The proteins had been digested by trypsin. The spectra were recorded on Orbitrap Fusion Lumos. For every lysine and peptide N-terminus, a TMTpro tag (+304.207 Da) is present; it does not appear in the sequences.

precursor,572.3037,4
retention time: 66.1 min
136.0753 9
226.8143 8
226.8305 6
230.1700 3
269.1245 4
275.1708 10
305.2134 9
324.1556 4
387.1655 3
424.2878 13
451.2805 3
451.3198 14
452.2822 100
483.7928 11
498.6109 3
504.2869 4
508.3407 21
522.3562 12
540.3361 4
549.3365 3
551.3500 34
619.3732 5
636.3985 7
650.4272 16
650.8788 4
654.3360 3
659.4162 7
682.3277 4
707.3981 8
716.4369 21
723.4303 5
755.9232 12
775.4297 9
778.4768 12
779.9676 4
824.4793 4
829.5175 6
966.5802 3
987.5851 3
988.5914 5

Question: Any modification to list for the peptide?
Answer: Yes. On the peptide: oxidation on M10.

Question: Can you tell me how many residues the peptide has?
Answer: The peptide has 15 residues.

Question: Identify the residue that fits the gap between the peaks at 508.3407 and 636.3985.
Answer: Here the gap is 128.0578, a match for glutamine (Q) with its residue mass of 128.0586.

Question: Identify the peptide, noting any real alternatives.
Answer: FVVQYATDSM(+15.99)TSQGK - confident, 99%

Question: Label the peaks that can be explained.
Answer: 136.08: imm(Y); 305.21: cleaved tag; 424.29: a1+; 451.32: y1+; 452.28: b1+; 508.34: y2+; 551.35: b2+; 619.37: y3-NH3+; 636.40: y3+; 723.43: y4+; 778.48: b4+; 824.48: y5+
Probable co-eluting peptide: FPPEPNGYLHLGHAK/4 at m/z 572.07, with 522.36: y2+; 549.34: b2+; 659.42: y3+; 716.44: y4+; 775.43: b4+; 829.52: y5+; 966.58: y6+